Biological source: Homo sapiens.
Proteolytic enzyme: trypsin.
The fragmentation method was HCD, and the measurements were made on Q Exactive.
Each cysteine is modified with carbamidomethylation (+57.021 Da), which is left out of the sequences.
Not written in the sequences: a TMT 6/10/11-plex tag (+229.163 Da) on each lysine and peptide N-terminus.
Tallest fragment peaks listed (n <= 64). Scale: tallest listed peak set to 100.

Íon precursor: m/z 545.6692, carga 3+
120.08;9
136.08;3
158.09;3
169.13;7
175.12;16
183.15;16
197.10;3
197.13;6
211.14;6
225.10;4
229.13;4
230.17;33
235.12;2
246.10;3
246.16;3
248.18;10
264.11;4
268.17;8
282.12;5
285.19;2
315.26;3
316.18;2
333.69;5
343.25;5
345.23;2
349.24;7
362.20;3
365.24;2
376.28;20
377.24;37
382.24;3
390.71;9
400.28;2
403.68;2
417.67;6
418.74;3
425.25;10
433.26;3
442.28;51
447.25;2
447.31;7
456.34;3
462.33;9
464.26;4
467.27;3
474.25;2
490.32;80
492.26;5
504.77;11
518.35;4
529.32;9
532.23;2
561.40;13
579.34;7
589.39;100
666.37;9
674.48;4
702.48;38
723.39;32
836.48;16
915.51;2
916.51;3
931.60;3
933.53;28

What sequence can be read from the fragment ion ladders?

The precursor m/z of 545.6692 at charge 3+ translates to a neutral mass of 1633.986 Da.

Series: y; read from: C-terminus; start: water plus a proton (19.018):
y1 175.12: +156.10 = R
y2 246.16: +71.04 = A
y3 345.23: +99.07 = V
y4 442.28: +97.05 = P
y5 579.34: +137.06 = H
y6 666.37: +87.03 = S
y7 723.39: +57.02 = G
y8 836.48: +113.09 = L/I
y9 933.53: +97.05 = P
Between the last y ion and the whole peptide (MH+): 701.46 = possibly D + K(+229.16), after taking off the terminal +229.16 (order not shown)

b-ion ladder, read starting at the N-terminus, from a single proton (1.007):
b1 377.24: +376.23 = F with the terminal +229.16
b2 490.32: +113.08 = L/I
b3 589.39: +99.07 = V
b4 702.48: +113.09 = L/I

The peptide that matches is FLVIPLGSHPVAR, with a calculated mass of 1633.987 Da. These steps cannot tell L from I.

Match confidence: almost certain
Annotation: 589.39 b_3; 490.32 b_2; 442.28 y_4; 702.48 b_4; 377.24 b_1; 230.17 cleaved tag; 723.39 y_7; 933.53 y_9; 836.48 y_8; 175.12 y_1; 183.15 internal-IP-CO; 561.40 a_3; 425.25 y_4-NH3; 462.33 a_2; 120.08 imm F; 666.37 y_6; 268.17 internal-PLG; 579.34 y_5; 349.24 a_1; 169.13 internal-PV-CO; 197.13 internal-PV; 211.14 internal-IP; 492.26 internal-PLGSH; 282.12 internal-GSH; 229.13 y_2-NH3; 674.48 a_4; 264.11 internal-GSH-H2O; 225.10 internal-SH; 246.16 y_2; 158.09 y_1-NH3; 197.10 internal-SH-CO; 916.51 y_9-NH3; 418.74 y_8(2+); 467.27 y_9(2+); 362.20 y_7(2+); 235.12 internal-HP; 915.51 y_9-H2O; 345.23 y_3